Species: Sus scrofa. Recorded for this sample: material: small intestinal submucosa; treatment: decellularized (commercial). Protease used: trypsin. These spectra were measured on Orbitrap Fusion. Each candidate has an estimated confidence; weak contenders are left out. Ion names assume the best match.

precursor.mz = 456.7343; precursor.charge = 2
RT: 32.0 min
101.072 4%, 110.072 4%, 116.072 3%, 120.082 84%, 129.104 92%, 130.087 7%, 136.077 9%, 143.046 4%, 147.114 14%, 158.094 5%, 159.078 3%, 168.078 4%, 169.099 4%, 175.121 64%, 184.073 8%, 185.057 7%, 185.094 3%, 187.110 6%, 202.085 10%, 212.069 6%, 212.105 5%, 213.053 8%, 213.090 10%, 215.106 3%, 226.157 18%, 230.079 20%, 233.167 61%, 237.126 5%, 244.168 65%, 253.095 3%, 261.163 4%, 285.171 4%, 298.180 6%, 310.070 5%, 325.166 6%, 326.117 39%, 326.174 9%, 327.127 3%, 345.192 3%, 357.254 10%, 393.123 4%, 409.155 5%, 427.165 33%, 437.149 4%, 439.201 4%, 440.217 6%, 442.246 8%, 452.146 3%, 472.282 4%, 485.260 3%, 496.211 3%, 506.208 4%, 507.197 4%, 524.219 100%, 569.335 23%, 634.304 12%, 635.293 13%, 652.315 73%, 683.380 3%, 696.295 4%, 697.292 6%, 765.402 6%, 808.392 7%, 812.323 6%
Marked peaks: 120.082 is F immonium, 158.094 is y1-NH3+, 175.121 is y1+, 226.157 is internal KP, 233.167 is a2+, 261.163 is b2+, 326.117 is y2+, 409.155 is y3-H2O+, 427.165 is y3+, 506.208 is y4-H2O+, 507.197 is y4-NH3+, 524.219 is y4+, 634.304 is y5-H2O+, 635.293 is y5-NH3+, 652.315 is y5+, 765.402 is y6+
First choice: FIKPTC(triox)R [0.90]
Precursor mass error: +0.6 ppm
Cleavages seen: 6 of 6
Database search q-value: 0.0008